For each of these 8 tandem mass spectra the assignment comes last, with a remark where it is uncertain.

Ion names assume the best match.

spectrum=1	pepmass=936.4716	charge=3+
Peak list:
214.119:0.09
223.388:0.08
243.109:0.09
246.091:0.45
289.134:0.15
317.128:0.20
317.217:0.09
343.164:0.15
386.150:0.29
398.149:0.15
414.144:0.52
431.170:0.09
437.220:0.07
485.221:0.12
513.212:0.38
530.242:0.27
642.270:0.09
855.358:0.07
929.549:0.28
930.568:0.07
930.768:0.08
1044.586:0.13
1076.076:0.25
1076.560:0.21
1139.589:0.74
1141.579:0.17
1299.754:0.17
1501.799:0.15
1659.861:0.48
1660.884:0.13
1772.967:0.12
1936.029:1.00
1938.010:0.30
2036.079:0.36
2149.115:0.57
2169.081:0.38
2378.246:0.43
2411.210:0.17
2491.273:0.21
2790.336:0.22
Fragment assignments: 317.217 y3+ +LGK; 929.549 y8+; 1044.586 y9+ +D; 1299.754 y12+ +AAI; 1501.799 y14+ +SD; 1659.861 y16+ +SA; 1772.967 y17+ +L; 1936.029 y18+ +Y; 2149.115 y20+ +NV; 1139.589 y21++ +E; 2491.273 y23+ +NV; 246.091 b3+ +MGG; 317.128 b4+ +A; 431.170 b5+ +N; 530.242 b6+ +V; 414.144 b5-NH3+; 513.212 b6-NH3+; 855.358 b9-NH3+; 289.134 a4+; 214.119 int(NV); 243.109 int(GAN); 343.164 int(NVE)
Possible peptides:
1) MGGANVENVYLSASDAAIDQARKELGK (confident, 99%)

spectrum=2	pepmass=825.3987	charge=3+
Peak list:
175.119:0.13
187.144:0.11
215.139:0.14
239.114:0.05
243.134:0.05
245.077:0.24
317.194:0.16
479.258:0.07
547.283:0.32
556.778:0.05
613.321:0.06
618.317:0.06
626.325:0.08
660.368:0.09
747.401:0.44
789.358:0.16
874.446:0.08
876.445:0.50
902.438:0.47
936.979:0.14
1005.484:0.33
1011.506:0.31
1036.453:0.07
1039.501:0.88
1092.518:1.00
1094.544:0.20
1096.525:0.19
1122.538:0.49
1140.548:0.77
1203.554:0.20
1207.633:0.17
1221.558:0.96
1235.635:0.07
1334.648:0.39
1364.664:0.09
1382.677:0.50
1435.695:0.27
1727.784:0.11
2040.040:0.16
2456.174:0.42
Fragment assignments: 175.119 y1+ +R; 317.194 y3+ +AA; 547.283 y5+ +TE; 660.368 y6+ +I; 747.401 y7+ +S; 876.445 y8+ +E; 1005.484 y9+ +E; 1092.518 y10+ +S; 1221.558 y11+ +E; 1334.648 y12+ +I; 1435.695 y13+ +T; 789.358 b7+; 902.438 b8+ +L; 1039.501 b9+ +H; 1140.548 b10+ +T; 1382.677 b12+ +IE; 1727.784 b15+ +SEE; 1203.554 y11-H2O+; 1122.538 b10-H2O+; 1235.635 b11-H2O+; 618.317 b11-H2O++; 1364.664 b12-H2O+; 874.446 a8+; 1011.506 a9+; 187.144 int(TI-CO); 215.139 int(TI); 239.114 int(HT); 243.134 int(EL)
Possible peptides:
1) ASDVMRELHTIESEESITEAAR (confident, 99%)

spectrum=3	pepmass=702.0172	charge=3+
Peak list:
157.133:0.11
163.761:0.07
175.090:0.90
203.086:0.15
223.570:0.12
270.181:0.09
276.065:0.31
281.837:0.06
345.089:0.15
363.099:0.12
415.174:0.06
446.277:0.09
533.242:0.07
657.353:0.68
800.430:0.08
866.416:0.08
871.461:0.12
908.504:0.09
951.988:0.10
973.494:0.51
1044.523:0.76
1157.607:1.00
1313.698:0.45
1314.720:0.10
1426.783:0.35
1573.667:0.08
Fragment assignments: 533.242 y4+; 973.494 y8+; 1044.523 y9+ +A; 1157.607 y10+ +L; 1313.698 y12+ +GV; 657.353 y12++; 1426.783 y13+ +L; 871.461 y16++ +DSL; 203.086 b2+ +AM; 175.090 a2+; 270.181 int(LGV); 276.065 int(C[Carbamidomethyl]D); 345.089 int(C[Carbamidomethyl]DS-H2O); 363.099 int(C[Carbamidomethyl]DS)
Possible peptides:
1) AMC[Carbamidomethyl]DSLLGVLANGIRPC[Carbamidomethyl]EK (fairly confident, 90%)

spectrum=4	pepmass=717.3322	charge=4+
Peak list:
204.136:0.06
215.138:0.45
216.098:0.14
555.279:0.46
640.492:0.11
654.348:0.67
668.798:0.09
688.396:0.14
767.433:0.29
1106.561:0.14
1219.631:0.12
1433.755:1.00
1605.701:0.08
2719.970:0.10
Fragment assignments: 555.279 y4+; 654.348 y5+ +V; 767.433 y6+ +I; 216.098 b2+ +SQ
Possible peptides:
1) SQDEEHIGHVMKEM[Oxidation]DGM[Oxidation]IIVWGHR (doubtful, 20%)
2) SQDEEHIGHVM[Oxidation]KEMDGM[Oxidation]IIVWGHR (doubtful, 20%)
3) SQDEEHIGHVM[Oxidation]KEM[Oxidation]DGMIIVWGHR (doubtful, 20%)

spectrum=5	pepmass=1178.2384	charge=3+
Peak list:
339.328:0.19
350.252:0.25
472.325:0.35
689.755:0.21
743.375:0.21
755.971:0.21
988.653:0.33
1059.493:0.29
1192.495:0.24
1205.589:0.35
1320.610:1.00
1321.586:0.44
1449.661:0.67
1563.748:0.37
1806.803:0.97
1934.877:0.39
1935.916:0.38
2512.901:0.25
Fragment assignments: 472.325 y4+; 1205.589 y10+; 1320.610 y11+ +D; 1449.661 y12+ +E; 1806.803 y15+ +DEL; 1934.877 y16+ +K; 1059.493 b9+; 743.375 b13++
Possible peptides:
1) DKDHGTYELALELLKDELEDEQTMEDILAR (fairly confident, 90%)

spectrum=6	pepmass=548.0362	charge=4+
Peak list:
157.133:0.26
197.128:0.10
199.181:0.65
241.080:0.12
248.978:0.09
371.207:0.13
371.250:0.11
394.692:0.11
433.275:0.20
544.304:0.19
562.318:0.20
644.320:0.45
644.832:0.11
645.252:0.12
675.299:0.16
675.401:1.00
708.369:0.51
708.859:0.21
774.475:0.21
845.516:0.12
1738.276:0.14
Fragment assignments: 433.275 y4+; 562.318 y5+ +E; 675.401 y6+ +L; 774.475 y7+ +V; 845.516 y8+ +A; 644.832 y12++; 394.692 b7++; 544.304 y5-H2O+; 157.133 a2+
Possible peptides:
1) LAERGC[Carbamidomethyl]TLEEANAVLEGTKK (fairly confident, 90%)

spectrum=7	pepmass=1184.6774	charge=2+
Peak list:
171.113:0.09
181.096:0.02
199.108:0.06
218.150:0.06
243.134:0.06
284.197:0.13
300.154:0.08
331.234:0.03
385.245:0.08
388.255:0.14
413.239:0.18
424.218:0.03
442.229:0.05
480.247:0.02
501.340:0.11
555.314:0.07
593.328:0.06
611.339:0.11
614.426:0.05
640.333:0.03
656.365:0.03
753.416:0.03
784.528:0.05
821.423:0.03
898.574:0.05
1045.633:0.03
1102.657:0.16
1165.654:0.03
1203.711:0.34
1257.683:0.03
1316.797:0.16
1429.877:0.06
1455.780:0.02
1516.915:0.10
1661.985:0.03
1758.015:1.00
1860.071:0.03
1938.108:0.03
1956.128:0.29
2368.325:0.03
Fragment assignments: 218.150 y2+ +AK; 331.234 y3+ +L; 388.255 y4+ +G; 501.340 y5+ +L; 614.426 y6+ +I; 784.528 y8+ +GL; 898.574 y9+ +N; 1045.633 y10+ +F; 1102.657 y11+ +G; 1203.711 y12+ +T; 1316.797 y13+ +I; 1429.877 y14+ +L; 1516.915 y15+ +S; 1758.015 y18+ +PGS; 1956.128 y20+ +PT; 171.113 b2+ +LG; 284.197 b3+ +L; 413.239 b4+ +E; 611.339 b6+ +PT; 1165.654 b12+; 1938.108 y20-H2O+; 593.328 b6-H2O+; 385.245 a4+; 181.096 int(PT-H2O); 199.108 int(PT); 243.134 int(LE); 300.154 int(GLE); 442.229 int(PGSSL); 555.314 int(PGSSLI)
Possible peptides:
1) LGLEPTPGSSLITGFNGLILGLAK (confident, 99%)

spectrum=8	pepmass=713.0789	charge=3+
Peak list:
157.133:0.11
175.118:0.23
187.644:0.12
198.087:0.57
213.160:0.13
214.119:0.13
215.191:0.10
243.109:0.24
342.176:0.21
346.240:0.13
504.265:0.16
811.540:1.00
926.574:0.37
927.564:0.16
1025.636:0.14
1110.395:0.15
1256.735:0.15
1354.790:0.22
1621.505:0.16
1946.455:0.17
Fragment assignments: 346.240 y3+ +KAK; 811.540 y8+; 926.574 y9+ +D; 1025.636 y10+ +V; 1354.790 y13+ +VTE; 198.087 b3-H2O+; 213.160 int(VI); 214.119 int(NV); 243.109 int(GAN); 342.176 int(GANV)
Possible peptides:
1) ASGLGANVIVTEVDPIAALKAK (tentative, 60%)

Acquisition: In terms of species, the sample is from Nitrososphaera viennensis EN76. Proteins were proteolysed with trypsin. Instrument | Q Exactive Plus. These are deconvoluted peaks, so an ion of higher charge, the precursor included, can appear at its 1+ m/z.